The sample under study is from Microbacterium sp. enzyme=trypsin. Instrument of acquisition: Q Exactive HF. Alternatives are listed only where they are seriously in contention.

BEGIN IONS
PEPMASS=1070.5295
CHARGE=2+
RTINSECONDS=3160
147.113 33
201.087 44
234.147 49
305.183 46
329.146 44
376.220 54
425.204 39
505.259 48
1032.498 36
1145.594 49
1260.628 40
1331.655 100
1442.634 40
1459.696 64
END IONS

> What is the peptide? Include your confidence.
1. [Gln->pyro-Glu]-QIAEQKQADLNANDIEAASK - very strong

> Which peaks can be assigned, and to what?
1331.655: y13
1459.696: y14
376.220: y4
1145.594: y11
234.147: y2
505.259: y5
305.183: y3
201.087: internal AE
329.146: internal AEQ
1260.628: y12
425.204: b4
1032.498: y10
147.113: y1

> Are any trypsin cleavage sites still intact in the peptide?
1: after K6.

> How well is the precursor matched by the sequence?
Calculation gives m/z 1070.5295, hence an error of 0.0 ppm.

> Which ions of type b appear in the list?
b4.